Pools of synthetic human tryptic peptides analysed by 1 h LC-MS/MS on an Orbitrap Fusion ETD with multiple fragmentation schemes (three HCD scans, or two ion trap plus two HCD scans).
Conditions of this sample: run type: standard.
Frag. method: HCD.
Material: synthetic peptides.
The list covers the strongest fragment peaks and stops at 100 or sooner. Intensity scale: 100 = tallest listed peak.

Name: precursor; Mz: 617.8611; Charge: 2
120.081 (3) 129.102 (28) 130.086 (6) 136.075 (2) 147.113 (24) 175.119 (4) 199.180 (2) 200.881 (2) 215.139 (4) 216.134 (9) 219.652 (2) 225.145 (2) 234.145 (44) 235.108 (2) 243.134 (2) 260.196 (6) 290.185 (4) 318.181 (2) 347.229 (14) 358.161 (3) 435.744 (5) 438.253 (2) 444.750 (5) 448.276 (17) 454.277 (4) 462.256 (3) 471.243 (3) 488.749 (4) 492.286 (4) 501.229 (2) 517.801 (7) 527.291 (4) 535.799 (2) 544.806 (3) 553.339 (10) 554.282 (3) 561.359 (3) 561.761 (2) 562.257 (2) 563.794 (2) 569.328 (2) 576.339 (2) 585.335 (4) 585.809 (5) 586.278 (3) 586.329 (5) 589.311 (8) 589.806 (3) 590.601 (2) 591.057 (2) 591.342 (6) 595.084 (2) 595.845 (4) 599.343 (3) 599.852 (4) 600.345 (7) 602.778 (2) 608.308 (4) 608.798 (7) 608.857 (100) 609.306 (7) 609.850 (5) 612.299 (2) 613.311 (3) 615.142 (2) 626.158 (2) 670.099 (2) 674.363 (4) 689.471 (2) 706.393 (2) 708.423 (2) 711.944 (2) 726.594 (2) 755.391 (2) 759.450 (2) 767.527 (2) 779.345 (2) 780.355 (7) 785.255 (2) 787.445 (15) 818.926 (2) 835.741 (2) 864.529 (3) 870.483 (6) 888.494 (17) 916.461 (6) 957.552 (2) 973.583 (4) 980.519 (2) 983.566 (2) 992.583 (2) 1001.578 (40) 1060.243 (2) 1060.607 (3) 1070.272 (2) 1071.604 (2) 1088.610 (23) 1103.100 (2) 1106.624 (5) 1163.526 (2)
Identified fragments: 147.11 (y1 +K), 234.15 (y2 +S), 347.23 (y3 +L), 448.28 (y4 +T), 561.36 (y5 +I), 708.42 (y6 +F), 864.53 (y7 +R), 992.58 (y8 +Q), 553.34 (y9 2+ +L), 243.13 (b2 +EL), 527.29 (b4 +QR), 674.36 (b5 +F), 787.45 (b6 +I), 888.49 (b7 +T), 444.75 (b7 2+), 1001.58 (b8 +L), 1088.61 (b9 +S), 544.81 (b9 2+), 129.10 (y1-H2O), 130.09 (y1-NH3), 216.13 (y2-H2O), 870.48 (b7-H2O), 435.74 (b7-H2O 2+), 983.57 (b8-H2O), 492.29 (b8-H2O 2+), 535.80 (b9-H2O 2+), 215.14 (a2), 759.45 (a6), 973.58 (a8), 1060.61 (a9), 608.86 (parent-H2O 2+), 120.08 (F immonium)
Possible peptides:
- ELQRFITLSK 99%
Mass error: -0.4 ppm
Intensity explained: 66%